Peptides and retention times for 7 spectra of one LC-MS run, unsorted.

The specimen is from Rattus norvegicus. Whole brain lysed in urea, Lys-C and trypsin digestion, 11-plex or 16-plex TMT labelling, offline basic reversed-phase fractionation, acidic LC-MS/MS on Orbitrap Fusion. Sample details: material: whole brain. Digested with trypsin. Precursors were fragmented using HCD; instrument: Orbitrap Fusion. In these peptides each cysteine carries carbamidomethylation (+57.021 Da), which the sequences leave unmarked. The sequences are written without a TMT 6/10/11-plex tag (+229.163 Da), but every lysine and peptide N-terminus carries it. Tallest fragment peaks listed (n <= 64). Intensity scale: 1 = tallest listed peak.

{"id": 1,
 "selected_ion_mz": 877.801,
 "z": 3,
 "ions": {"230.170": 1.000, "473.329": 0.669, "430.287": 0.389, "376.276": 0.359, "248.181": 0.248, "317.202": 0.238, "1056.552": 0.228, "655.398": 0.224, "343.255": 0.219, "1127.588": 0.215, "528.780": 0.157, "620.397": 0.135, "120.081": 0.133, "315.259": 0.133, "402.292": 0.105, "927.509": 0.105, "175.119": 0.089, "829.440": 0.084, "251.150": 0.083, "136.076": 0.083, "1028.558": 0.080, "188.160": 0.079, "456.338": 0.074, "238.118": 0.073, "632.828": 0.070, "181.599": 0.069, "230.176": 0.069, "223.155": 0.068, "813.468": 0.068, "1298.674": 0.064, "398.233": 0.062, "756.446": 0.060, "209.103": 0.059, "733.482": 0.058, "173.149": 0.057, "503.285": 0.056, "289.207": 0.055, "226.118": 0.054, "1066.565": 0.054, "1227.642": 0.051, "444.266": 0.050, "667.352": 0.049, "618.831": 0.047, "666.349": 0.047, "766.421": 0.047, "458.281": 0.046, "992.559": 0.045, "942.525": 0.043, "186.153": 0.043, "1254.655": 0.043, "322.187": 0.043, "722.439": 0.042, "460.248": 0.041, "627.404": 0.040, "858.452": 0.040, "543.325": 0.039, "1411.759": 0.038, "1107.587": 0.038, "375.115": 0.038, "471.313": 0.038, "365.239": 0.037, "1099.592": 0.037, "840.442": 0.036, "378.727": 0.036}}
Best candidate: SLPQTGNEAHLFDSGDIFPK
ID confidence: 99%
Assigned peaks: 376.276 y1+ | 473.329 y2+ | 620.397 y3+ | 733.482 y4+ | 992.559 y7+ | 1107.587 y8+ | 1254.655 y9+ | 317.202 b1+ | 430.287 b2+ | 655.398 b4+ | 756.446 b5+ | 813.468 b6+ | 927.509 b7+ | 1056.552 b8+ | 1127.588 b9+ | 632.828 b10++ | 444.266 y6-H2O++ | 618.831 y9-H2O++ | 289.207 a1+ | 402.292 a2+ | 627.404 a4+ | 1028.558 a8+ | 1099.592 a9+ | 209.103 int. AH | 223.155 int. HL-CO | 226.118 int. PQ | 251.150 int. HL | 322.187 int. AHL | 375.115 int. DSGD | 120.081 immonium F | 230.170 whole tag
tR = 46.8 min

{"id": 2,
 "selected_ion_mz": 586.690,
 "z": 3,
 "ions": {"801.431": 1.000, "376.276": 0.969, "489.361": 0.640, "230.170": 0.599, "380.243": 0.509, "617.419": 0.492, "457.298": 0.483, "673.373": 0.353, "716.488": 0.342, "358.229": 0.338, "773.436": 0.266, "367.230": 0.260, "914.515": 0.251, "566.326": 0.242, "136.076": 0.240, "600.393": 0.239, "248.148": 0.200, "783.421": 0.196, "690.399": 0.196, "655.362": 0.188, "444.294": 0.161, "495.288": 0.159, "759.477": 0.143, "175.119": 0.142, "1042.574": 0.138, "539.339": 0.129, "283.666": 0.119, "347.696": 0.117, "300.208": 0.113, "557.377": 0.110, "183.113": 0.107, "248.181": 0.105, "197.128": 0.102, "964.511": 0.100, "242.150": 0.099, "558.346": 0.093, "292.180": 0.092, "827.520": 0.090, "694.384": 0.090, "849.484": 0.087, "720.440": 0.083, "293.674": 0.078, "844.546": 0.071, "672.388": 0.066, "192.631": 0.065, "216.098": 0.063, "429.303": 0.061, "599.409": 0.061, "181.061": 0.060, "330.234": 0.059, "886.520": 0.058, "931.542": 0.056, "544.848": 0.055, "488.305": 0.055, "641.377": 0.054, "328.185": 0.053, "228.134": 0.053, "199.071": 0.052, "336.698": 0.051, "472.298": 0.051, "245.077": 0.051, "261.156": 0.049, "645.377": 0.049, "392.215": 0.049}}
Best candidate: QVESQLQVQLK
ID confidence: 99%
Assigned peaks: 376.276 y1+ | 489.361 y2+ | 617.419 y3+ | 716.488 y4+ | 844.546 y5+ | 358.229 b1+ | 457.298 b2+ | 673.373 b4+ | 801.431 b5+ | 914.515 b6+ | 1042.574 b7+ | 599.409 y3-H2O+ | 600.393 y3-NH3+ | 827.520 y5-NH3+ | 655.362 b4-H2O+ | 783.421 b5-H2O+ | 330.234 a1+ | 429.303 a2+ | 558.346 a3+ | 645.377 a4+ | 773.436 a5+ | 886.520 a6+ | 216.098 int. SQ | 228.134 int. QV | 242.150 int. QL | 230.170 whole tag
tR = 34.6 min

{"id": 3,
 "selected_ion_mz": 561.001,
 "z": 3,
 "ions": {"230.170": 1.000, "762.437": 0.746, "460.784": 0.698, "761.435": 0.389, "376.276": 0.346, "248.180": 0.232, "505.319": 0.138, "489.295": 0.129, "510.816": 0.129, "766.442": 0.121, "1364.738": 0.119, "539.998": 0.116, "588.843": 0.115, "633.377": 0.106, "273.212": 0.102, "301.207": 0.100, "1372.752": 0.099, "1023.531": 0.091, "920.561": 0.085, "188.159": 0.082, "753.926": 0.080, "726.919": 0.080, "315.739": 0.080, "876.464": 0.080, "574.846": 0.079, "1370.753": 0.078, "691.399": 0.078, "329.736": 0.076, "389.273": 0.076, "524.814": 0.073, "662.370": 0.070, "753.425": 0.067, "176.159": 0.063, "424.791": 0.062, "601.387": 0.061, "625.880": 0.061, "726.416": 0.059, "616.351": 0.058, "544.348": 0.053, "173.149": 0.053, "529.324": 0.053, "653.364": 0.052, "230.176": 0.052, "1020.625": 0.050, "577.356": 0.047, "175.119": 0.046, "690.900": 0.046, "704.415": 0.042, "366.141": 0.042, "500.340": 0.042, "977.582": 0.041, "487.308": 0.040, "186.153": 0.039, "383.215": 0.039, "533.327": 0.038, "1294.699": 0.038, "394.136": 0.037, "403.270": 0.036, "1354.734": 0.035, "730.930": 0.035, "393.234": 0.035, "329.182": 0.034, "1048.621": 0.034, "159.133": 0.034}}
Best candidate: AKFDGAQEK
ID confidence: 99%
Assigned peaks: 376.276 y1+ | 505.319 y2+ | 633.377 y3+ | 704.415 y4+ | 761.435 y5+ | 876.464 y6+ | 1023.531 y7+ | 690.900 y8++ | 301.207 b1+ | 329.736 b2++ | 403.270 b3++ | 920.561 b4+ | 460.784 b4++ | 977.582 b5+ | 489.295 b5++ | 1048.621 b6+ | 524.814 b6++ | 588.843 b7++ | 653.364 b8++ | 487.308 y2-H2O+ | 616.351 y3-NH3+ | 273.212 a1+ | 1020.625 a6+ | 230.170 whole tag
tR = 18.7 min

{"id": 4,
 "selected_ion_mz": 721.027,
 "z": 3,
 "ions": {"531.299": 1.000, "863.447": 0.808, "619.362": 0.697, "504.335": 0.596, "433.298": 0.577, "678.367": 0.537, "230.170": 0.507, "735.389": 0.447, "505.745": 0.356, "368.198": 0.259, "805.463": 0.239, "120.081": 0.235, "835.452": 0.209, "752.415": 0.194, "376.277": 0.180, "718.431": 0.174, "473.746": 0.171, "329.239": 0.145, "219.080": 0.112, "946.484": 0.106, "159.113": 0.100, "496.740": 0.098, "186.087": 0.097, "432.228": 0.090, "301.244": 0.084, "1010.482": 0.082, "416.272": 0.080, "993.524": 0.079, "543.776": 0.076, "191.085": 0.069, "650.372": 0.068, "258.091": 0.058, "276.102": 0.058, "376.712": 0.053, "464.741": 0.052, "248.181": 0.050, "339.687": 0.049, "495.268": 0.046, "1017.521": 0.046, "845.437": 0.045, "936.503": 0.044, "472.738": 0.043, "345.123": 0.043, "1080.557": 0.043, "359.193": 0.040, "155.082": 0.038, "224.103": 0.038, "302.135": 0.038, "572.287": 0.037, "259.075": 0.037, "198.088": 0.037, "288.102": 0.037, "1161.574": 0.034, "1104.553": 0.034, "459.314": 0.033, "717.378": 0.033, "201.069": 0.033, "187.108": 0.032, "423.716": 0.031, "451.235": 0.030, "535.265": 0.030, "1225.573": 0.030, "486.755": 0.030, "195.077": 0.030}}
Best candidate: VSDFGQM(ox)ASGMSVDAGK
ID confidence: 99%
Assigned peaks: 376.277 y1+ | 433.298 y2+ | 504.335 y3+ | 619.362 y4+ | 718.431 y5+ | 805.463 y6+ | 936.503 y7+ | 993.524 y8+ | 1080.557 y9+ | 329.239 b1+ | 416.272 b2+ | 531.299 b3+ | 678.367 b4+ | 735.389 b5+ | 863.447 b6+ | 1010.482 b7+ | 1225.573 b10+ | 717.378 b5-H2O+ | 845.437 b6-H2O+ | 946.484 b7-CH4SO+ | 1017.521 b8-CH4SO+ | 1104.553 b9-CH4SO+ | 1161.574 b10-CH4SO+ | 301.244 a1+ | 650.372 a4+ | 835.452 a6+ | 159.113 int. SV-CO | 186.087 int. GQ | 187.108 int. SV | 191.085 int. M(ox)A-CO | 219.080 int. M(ox)A | 276.102 int. QM(ox) | 302.135 int. SVD | 120.081 immonium F | 230.170 whole tag
tR = 35.1 min

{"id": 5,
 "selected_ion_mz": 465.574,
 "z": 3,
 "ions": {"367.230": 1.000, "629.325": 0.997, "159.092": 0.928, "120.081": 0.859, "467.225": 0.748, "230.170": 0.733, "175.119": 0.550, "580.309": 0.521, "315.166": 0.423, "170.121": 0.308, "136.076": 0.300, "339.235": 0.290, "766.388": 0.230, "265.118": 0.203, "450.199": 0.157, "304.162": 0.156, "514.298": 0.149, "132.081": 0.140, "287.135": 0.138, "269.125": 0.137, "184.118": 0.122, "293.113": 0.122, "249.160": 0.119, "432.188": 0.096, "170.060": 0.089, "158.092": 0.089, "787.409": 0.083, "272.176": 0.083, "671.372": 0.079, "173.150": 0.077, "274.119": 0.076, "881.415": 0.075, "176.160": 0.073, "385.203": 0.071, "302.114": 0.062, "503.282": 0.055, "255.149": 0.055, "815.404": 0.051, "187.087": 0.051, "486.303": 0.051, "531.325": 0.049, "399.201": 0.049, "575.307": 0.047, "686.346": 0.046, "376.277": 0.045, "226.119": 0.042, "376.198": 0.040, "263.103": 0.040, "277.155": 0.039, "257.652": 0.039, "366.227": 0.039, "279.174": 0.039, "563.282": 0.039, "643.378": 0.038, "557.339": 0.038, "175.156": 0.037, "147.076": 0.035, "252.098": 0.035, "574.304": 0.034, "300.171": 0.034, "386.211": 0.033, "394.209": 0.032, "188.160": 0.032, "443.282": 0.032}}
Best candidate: HFDWLYER
ID confidence: 99%
Assigned peaks: 175.119 y1+ | 304.162 y2+ | 467.225 y3+ | 580.309 y4+ | 766.388 y5+ | 881.415 y6+ | 367.230 b1+ | 184.118 b1++ | 514.298 b2+ | 257.652 b2++ | 629.325 b3+ | 315.166 b3++ | 815.404 b4+ | 158.092 y1-NH3+ | 287.135 y2-NH3+ | 450.199 y3-NH3+ | 563.282 y4-NH3+ | 399.201 b4-H2O++ | 339.235 a1+ | 486.303 a2+ | 787.409 a4+ | 249.160 int. LY-CO | 263.103 int. FD | 265.118 int. YE-CO | 272.176 int. WL-CO | 274.119 int. DW-CO | 277.155 int. LY | 293.113 int. YE | 300.171 int. WL | 302.114 int. DW | 120.081 immonium F | 136.076 immonium Y | 159.092 immonium W | 230.170 whole tag
tR = 36.5 min

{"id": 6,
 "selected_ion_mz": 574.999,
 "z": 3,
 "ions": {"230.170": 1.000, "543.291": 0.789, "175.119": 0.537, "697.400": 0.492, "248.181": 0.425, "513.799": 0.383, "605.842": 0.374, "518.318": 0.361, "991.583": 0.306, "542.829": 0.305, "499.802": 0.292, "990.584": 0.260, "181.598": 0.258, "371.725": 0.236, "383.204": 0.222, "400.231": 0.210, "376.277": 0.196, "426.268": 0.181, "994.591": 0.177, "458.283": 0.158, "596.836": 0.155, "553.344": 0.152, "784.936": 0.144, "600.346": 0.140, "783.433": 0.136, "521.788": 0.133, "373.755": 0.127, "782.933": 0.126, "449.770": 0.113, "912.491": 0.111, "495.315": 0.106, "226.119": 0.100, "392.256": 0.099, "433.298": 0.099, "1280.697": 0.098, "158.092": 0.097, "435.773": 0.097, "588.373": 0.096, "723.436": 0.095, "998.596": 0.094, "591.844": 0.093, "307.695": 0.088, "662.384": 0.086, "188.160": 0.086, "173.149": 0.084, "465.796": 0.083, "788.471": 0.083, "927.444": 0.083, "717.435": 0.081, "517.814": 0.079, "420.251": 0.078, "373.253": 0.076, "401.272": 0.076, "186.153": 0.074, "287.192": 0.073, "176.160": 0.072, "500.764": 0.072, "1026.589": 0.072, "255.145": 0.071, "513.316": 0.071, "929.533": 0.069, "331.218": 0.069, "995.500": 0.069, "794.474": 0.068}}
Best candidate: GRPLSASQPSLPQR
ID confidence: 99%
Assigned peaks: 175.119 y1+ | 400.231 y3+ | 513.316 y4+ | 600.346 y5+ | 697.400 y6+ | 912.491 y8+ | 1280.697 y12+ | 287.192 b1+ | 449.770 b7++ | 1026.589 b8+ | 513.799 b8++ | 605.842 b10++ | 662.384 b11++ | 158.092 y1-NH3+ | 383.204 y3-NH3+ | 426.268 b2-NH3+ | 723.436 b5-NH3+ | 794.474 b6-NH3+ | 596.836 b10-H2O++ | 998.596 a8+ | 230.170 whole tag
tR = 18.3 min

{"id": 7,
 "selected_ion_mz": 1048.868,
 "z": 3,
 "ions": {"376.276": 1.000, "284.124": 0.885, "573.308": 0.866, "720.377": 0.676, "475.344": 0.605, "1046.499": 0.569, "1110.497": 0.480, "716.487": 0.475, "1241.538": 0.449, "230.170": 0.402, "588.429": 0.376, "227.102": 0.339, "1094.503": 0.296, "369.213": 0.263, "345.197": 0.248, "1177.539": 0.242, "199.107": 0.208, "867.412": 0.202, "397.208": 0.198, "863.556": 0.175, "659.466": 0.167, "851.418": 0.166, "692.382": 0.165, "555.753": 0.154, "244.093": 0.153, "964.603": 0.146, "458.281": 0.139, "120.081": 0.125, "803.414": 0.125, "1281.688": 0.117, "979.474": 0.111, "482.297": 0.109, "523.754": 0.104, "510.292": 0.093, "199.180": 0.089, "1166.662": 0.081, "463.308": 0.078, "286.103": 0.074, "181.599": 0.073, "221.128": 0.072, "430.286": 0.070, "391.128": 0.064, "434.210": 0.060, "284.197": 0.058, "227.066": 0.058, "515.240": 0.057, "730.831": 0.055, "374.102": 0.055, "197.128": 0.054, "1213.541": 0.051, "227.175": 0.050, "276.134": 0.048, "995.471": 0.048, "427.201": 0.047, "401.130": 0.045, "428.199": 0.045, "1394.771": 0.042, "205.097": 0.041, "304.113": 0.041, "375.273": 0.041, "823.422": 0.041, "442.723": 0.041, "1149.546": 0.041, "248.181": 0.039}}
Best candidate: DLDFM(ox)QDMPEGLLLDSDTFGALVK
ID confidence: 98%
Assigned peaks: 376.276 y1+ | 475.344 y2+ | 588.429 y3+ | 659.466 y4+ | 716.487 y5+ | 863.556 y6+ | 964.603 y7+ | 1166.662 y9+ | 1281.688 y10+ | 1394.771 y11+ | 345.197 b1+ | 458.281 b2+ | 573.308 b3+ | 720.377 b4+ | 867.412 b5+ | 995.471 b6+ | 1110.497 b7+ | 1241.538 b8+ | 803.414 b5-CH4SO+ | 1046.499 b7-CH4SO+ | 1177.539 b8-CH4SO+ | 430.286 a2+ | 692.382 a4+ | 1213.541 a8+ | 199.107 int. PE-CO | 199.180 int. LL-CO | 205.097 int. FG | 227.102 int. PE | 227.175 int. LL | 244.093 int. QD | 276.134 int. FGA | 284.124 int. PEG | 284.197 int. GLL | 286.103 int. SDT-H2O | 304.113 int. SDT | 391.128 int. M(ox)QD | 397.208 int. PEGL | 510.292 int. PEGLL | 120.081 immonium F | 230.170 whole tag
tR = 64.3 min